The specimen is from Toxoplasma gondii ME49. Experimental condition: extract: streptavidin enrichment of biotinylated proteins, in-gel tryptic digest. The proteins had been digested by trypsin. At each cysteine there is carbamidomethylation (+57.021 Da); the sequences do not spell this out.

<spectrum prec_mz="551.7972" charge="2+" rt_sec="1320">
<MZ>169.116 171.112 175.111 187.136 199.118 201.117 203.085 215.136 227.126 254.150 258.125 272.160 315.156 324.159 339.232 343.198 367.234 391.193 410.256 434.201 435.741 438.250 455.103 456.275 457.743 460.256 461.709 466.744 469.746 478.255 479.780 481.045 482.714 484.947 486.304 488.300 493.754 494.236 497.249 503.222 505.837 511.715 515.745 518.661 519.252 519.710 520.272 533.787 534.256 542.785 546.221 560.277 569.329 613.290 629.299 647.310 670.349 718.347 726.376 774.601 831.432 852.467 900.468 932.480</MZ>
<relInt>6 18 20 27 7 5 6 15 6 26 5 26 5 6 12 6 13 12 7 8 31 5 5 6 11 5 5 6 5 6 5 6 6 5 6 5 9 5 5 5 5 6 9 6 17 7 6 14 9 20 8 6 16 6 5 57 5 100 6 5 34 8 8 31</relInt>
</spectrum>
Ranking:
  GLTLAQQTDR (99%)
Modifications: none | Calculated mass: 1101.5778 Da | Precursor mass error: +1.8 ppm | Bonds covered: 6 of 9 | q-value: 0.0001 | From protein: Transmembrane protein (TGME49_310370, S8EYI6) | Taxon: Toxoplasma gondii | Measured neutral mass: 1101.580 Da
Fragment ions:
y6 718.347
y5 647.310
y7 831.432
y8 932.480
b3 272.160
b3-H2O 254.150
parent-H2O++ 542.785
b2 171.112
y4 519.252
b4-H2O 367.234
y3 391.193
y8++ 466.744
y5++ 324.159
y5-H2O++ 315.156
y5-H2O 629.299